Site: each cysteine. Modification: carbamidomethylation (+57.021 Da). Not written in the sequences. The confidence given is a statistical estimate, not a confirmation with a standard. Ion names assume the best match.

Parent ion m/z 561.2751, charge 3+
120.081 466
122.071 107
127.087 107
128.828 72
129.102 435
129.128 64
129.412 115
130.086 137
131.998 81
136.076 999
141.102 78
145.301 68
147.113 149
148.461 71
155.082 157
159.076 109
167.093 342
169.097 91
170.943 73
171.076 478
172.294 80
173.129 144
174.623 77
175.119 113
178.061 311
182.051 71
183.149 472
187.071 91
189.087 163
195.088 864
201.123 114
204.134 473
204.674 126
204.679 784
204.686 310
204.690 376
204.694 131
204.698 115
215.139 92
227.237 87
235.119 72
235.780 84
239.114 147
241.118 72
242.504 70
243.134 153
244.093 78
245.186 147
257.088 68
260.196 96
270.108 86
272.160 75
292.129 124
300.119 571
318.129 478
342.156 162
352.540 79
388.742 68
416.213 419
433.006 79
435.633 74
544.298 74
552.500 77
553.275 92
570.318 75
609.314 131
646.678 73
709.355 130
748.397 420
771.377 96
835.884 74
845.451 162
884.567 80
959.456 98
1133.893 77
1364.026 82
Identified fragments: 120.08 -> immonium F, 129.10 -> y1-H2O, 130.09 -> y1-NH3, 147.11 -> y1, 167.09 -> a2, 195.09 -> b2, 204.13 -> y2, 270.11 -> int. PDG, 342.16 -> b3, 416.21 -> y4, 553.28 -> y5, 609.31 -> b6, 771.38 -> y7, 959.46 -> y9
Best match: GHFGPINSTAFHPDGK (99%)
Molecular formula: C76H108N22O22
Error: +1.6 ppm
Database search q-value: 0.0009

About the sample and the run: Digestion protease: trypsin. What were the spectra measured on? Q Exactive.